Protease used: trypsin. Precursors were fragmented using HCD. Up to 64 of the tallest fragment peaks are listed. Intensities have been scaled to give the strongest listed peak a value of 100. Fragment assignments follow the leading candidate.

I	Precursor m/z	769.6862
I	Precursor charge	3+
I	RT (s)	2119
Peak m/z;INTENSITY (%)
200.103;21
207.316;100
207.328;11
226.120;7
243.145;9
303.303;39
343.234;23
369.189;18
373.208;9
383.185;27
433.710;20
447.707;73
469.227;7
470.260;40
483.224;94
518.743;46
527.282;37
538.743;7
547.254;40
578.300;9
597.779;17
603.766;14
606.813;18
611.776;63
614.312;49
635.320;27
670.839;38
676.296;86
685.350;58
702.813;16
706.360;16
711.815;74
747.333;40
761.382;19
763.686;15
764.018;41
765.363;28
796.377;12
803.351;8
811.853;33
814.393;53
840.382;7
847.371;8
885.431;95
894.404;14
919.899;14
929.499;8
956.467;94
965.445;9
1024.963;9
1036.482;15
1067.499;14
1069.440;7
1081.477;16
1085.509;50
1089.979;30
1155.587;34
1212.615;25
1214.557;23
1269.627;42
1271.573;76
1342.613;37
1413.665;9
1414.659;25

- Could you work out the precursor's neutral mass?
  Evaluating 3 × (m/z − 1.00728) gives 2306.037 Da.

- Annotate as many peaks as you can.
  y3 = 373.208, y4 = 470.260, y5 = 527.282, y6 = 614.312, y7 = 685.350, y8 = 814.393, y9 = 885.431, y10 = 956.467, y11 = 1085.509, y12 = 1214.557, y13 = 1271.573, y14 = 1342.613, y17(2+) = 840.382, y22(2+) = 1089.979, b2 = 243.145, b7 = 765.363, b7(2+) = 383.185, b8 = 894.404, b8(2+) = 447.707, b9 = 965.445, b9(2+) = 483.224, b10 = 1036.482, b10(2+) = 518.743, b11(2+) = 547.254, b12(2+) = 611.776, b13(2+) = 676.296, b14(2+) = 711.815, b15(2+) = 747.333, b16(2+) = 811.853, b17(2+) = 847.371, y8-H2O = 796.377, y11-H2O = 1067.499, b2-NH3 = 226.120, b11-NH3(2+) = 538.743, b14-H2O(2+) = 702.813, precursor-H2O(3+) = 763.686, precursor-NH3(3+) = 764.018, AAG internal = 200.103

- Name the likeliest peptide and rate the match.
  KNQEAGHEAAGEEAAEASGPPEK, probability 99%

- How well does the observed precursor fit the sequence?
  Computed m/z 769.6876, giving -1.9 ppm error.

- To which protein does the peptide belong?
  Cell growth-regulating nucleolar protein (Lyar, Q08288), residues 222 to 244.